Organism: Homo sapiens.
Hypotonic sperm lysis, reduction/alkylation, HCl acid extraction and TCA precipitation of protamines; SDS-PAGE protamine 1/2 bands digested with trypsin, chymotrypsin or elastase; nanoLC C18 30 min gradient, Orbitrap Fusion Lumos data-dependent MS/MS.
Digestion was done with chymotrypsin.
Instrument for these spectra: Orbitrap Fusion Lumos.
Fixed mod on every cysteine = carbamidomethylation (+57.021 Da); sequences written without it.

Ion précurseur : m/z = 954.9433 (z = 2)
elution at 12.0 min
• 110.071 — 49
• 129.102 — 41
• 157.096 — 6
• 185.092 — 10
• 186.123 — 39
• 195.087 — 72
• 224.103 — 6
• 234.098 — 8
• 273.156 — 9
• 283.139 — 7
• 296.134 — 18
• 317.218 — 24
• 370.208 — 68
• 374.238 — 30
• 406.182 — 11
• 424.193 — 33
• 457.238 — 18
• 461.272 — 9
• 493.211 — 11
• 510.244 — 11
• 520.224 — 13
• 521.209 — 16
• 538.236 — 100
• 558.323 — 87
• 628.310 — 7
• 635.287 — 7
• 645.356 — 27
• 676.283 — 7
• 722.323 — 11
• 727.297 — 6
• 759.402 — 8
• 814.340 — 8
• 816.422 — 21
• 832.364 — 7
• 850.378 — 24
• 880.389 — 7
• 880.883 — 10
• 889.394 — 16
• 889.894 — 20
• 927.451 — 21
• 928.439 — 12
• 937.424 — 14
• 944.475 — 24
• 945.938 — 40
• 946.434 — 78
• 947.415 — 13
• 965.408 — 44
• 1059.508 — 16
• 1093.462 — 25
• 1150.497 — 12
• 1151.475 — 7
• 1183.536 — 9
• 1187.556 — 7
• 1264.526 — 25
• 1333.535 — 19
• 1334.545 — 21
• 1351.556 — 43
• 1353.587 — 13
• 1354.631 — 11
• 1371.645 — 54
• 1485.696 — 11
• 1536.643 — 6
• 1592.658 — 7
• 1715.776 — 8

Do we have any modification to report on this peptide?
No, there is none to report.

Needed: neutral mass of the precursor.
From (m/z − 1.00728) × 2 we get 1907.872 Da.

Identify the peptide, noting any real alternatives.
#1 HGTQNPSQDQGNSPSGKGL | 99%

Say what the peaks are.
317.218 [y3], 374.238 [y4], 461.272 [y5], 558.323 [y6], 645.356 [y7], 759.402 [y8], 816.422 [y9], 944.475 [y10], 1059.508 [y11], 1187.556 [y12], 1371.645 [y14], 1485.696 [y15], 195.087 [b2], 296.134 [b3], 424.193 [b4], 538.236 [b5], 635.287 [b6], 722.323 [b7], 850.378 [b8], 965.408 [b9], 1093.462 [b10], 1264.526 [b12], 1351.556 [b13], 676.283 [b13^2+], 1592.658 [b16], 889.394 [b18^2+], 927.451 [y10-NH3], 1354.631 [y14-NH3], 406.182 [b4-H2O], 520.224 [b5-H2O], 521.209 [b5-NH3], 832.364 [b8-H2O], 1333.535 [b13-H2O], 1334.545 [b13-NH3], 880.389 [b18-H2O^2+], 880.883 [b18-NH3^2+], 510.244 [a5], 945.938 [prec-H2O^2+], 946.434 [prec-NH3^2+], 157.096 [int. PS-CO], 185.092 [int. PS], 186.123 [int. GK], 273.156 [int. SGK], 370.208 [int. PSGK], 110.071 [imm. H], 889.894 [b18^2+ isotope]